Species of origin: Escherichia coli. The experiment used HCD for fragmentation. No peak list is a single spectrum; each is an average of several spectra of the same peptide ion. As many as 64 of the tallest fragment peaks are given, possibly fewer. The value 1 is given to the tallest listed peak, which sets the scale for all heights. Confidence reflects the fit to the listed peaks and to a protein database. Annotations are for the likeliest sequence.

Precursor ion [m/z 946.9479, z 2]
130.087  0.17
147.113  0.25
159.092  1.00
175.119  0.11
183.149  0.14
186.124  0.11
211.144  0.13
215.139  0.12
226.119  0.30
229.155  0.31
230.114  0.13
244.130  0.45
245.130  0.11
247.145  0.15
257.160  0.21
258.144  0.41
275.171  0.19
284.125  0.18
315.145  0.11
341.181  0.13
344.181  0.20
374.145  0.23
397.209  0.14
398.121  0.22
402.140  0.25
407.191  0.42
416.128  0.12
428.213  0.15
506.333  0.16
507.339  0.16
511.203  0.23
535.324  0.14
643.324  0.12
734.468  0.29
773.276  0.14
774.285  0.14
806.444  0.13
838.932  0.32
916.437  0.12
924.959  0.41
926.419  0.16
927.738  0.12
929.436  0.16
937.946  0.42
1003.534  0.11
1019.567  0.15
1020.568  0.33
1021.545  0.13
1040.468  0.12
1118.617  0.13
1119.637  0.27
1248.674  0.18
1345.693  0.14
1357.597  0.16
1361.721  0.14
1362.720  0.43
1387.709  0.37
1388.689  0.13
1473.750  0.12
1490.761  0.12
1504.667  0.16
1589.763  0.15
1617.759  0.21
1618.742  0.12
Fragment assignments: y1 +K 147.113 | y2 +Q 275.171 | y4 +FI 535.324 | y6 +RD 806.444 | y8 +NV 1019.567 | y9 +V 1118.617 | y11 +NE 1361.721 | b13 1618.742 | y1-NH3 130.087 | y2-H2O 257.160 | y2-NH3 258.144 | parent-H2O²⁺ 937.946 | Imm-W 159.092
Top hit: GDW(no2)QNEVNVRDFIQK
Match confidence: almost certain
Also possible: none found
PTMs: nitration on W3
Theoretical neutral mass: 1891.8813 Da
Bond coverage: 7 of 14
Source protein: Formate acetyltransferase 1 (pflB, P09373)
Position in protein: 18-32
Protein's organism: Escherichia coli